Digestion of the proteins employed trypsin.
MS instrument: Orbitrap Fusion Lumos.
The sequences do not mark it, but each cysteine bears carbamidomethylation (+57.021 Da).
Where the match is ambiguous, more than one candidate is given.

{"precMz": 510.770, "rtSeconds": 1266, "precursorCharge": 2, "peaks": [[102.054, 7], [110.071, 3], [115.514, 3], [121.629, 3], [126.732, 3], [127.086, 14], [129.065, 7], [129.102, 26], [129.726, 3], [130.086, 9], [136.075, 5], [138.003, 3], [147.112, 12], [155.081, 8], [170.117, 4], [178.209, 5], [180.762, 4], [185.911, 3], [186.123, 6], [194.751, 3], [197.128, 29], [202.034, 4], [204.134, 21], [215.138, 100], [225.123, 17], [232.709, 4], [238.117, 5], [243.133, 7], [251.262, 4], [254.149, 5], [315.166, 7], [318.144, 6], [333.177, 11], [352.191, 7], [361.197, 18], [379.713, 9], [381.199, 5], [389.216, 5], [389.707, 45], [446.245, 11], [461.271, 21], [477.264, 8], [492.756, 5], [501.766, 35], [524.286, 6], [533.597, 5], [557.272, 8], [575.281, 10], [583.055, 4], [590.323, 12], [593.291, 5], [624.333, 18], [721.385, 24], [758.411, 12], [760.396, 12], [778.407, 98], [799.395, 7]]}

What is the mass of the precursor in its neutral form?
1019.525 Da, calculated as (m/z − 1.00728) × 2.

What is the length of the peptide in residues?
9 residues long.

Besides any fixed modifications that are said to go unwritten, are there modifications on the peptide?
No modifications to list.

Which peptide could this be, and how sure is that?
  EIGPYKEGK [firm, 99%]

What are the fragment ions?
  147.112 y_1
  204.134 y_2
  333.177 y_3
  461.271 y_4
  624.333 y_5
  721.385 y_6
  361.197 y_6^2
  778.407 y_7
  389.707 y_7^2
  446.245 y_8^2
  243.133 b_2
  129.102 y_1-18
  130.086 y_1-17
  186.123 y_2-18
  315.166 y_3-18
  352.191 y_6-18^2
  760.396 y_7-18
  225.123 b_2-18
  799.395 b_7-18
  102.054 a_1
  215.138 a_2
  501.766 parent-18^2
  127.086 int(GP-28)
  155.081 int(GP)
  318.144 int(GPY)
  389.216 int(PYK)
  575.281 int(PYKEG)
  136.075 Imm-Y

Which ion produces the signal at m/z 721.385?
m/z 721.385 corresponds to y_6, i.e. the last 6 residues (PYKEGK), charge 1+.

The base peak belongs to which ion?
m/z: 215.138 | Ion: a_2 | Description: the first 2 residues (EI), charge 1+, minus CO

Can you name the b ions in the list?
b2.

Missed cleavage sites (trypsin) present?
Yes; the enzyme missed 1, after K6.